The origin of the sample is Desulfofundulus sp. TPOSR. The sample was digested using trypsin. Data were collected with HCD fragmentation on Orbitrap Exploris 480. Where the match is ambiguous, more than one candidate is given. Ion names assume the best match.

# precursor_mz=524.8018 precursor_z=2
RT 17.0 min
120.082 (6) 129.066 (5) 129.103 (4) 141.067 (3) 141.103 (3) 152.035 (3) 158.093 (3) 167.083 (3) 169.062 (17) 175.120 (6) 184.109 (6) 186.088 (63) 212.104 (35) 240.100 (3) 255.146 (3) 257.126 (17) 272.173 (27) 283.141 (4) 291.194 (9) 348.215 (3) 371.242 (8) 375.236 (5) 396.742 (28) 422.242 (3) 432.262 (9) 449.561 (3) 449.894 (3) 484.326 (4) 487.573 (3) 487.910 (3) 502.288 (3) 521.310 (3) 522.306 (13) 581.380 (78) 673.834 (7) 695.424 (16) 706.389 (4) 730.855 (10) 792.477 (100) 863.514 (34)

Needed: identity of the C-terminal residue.
The residue is arginine (R).

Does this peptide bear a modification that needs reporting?
None.

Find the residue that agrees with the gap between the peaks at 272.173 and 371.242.
The gap amounts to 99.069; the matching residue is valine (V) at residue mass 99.068.

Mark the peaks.
a2 158.093
b2-NH3 169.062
y1 175.120
internal-PN-CO 184.109
b2 186.088
internal-PN 212.104
b3-NH3 240.100
y2-NH3 255.146
b3 257.126
y2 272.173
internal-APN 283.141
y5++ 291.194
y6++ 348.215
y3 371.242
y7++ 396.742
internal-PNPL 422.242
y8++ 432.262
y4 484.326
internal-PNPLV 521.310
y5 581.380
y6 695.424
y7 792.477
y8 863.514

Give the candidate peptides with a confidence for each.
1. GQAPNPLVPR, high, 99%

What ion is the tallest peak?
Peak at m/z 792.477, assigned y7: the last 7 residues (PNPLVPR), charge 1+.

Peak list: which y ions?
y1, y2, y3, y4, y5, y6, y7 and y8.

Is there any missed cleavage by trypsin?
Count: 0.

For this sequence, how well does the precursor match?
Theory gives m/z 524.7985; the error is then +6.2 ppm.